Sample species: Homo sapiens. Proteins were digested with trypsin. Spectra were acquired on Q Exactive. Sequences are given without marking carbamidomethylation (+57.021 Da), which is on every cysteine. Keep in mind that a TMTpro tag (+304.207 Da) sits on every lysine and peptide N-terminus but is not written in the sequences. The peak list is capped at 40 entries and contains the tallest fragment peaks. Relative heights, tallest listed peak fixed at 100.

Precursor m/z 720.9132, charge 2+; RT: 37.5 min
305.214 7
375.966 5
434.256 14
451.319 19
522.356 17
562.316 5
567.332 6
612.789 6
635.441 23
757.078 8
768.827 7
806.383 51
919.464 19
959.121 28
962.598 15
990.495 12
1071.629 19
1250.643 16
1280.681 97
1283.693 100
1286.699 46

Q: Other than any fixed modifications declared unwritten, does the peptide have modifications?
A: No modification to report.

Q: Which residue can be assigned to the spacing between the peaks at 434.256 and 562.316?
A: The gap comes to 128.060. The residue that fits is glutamine (Q), residue mass 128.059.

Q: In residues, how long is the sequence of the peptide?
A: Residue count: 7.

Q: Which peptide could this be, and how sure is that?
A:
#1 EQEDLAK (0.99)

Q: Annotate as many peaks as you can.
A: [(305.214, "tag ion"), (434.256, "b1"), (451.319, "y1"), (522.356, "y2"), (562.316, "b2"), (635.441, "y3"), (806.383, "b4"), (919.464, "b5"), (990.495, "b6")]

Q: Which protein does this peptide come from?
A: Disheveled-associated activator of morphogenesis 2 (DAAM2, Q86T65), residues 704 to 710 (other genes whose proteins hold it: 1).

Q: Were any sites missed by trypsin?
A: It has none.

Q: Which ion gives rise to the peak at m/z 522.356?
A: m/z 522.356 is due to y2, that is, the last 2 residues (AK), charge 1+.

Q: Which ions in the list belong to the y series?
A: y1, y2 and y3.